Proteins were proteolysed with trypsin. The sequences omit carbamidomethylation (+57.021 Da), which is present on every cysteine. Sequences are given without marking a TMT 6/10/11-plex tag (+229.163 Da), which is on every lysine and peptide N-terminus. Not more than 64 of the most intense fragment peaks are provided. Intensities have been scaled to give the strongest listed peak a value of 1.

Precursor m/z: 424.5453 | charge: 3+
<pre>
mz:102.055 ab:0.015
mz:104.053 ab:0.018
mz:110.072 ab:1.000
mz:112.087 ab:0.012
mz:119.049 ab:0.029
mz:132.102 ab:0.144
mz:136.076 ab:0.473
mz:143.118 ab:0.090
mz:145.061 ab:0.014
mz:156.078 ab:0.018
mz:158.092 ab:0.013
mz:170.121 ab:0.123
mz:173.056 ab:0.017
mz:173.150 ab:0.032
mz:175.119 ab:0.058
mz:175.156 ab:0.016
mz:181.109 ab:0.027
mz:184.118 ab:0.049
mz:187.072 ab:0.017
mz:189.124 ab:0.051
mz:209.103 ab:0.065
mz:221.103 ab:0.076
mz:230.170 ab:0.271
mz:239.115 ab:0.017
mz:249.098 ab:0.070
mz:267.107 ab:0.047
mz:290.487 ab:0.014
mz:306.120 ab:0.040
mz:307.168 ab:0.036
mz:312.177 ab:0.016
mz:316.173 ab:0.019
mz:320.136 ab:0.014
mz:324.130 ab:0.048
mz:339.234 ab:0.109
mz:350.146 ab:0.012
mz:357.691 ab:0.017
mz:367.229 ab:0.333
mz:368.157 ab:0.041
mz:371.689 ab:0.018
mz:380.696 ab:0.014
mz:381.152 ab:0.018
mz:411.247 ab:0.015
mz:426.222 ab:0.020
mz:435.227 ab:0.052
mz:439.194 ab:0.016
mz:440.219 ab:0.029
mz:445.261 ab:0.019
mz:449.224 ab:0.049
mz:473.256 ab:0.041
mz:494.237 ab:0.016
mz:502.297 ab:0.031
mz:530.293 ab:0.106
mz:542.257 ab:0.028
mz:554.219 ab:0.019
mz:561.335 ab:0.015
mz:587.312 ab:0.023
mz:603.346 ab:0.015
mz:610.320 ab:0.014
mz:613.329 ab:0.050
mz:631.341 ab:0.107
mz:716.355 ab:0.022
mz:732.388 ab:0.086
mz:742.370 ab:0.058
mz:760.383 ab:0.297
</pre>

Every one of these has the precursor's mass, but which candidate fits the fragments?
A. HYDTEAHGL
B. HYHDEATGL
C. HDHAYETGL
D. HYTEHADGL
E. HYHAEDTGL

D = HYTEHADGL. Matched fragment ions of the b and y series: 6 for A, 6 for B, 5 for C, 11 for D and 6 for E.

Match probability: 99%
Assignments:
immonium E 102.055
immonium H 110.072
y1 132.102
immonium Y 136.076
int(DG-28) 145.061
int(DG) 173.056
int(HA-28) 181.109
b1^2+ 184.118
int(AD) 187.072
y2 189.124
int(HA) 209.103
cleaved tag 230.170
int(EH-28) 239.115
int(EH-18) 249.098
int(EH) 267.107
b3-18^2+ 307.168
b3^2+ 316.173
int(HAD) 324.130
a1 339.234
int(TEH-18) 350.146
b1 367.229
int(TEH) 368.157
b4-18^2+ 371.689
b4^2+ 380.696
int(HADG) 381.152
int(TEHA) 439.194
b5-18^2+ 440.219
b5^2+ 449.224
y5-18 494.237
a2 502.297
b2 530.293
b7^2+ 542.257
a3 603.346
b3-18 613.329
b3 631.341
a4 732.388
b4-18 742.370
b4 760.383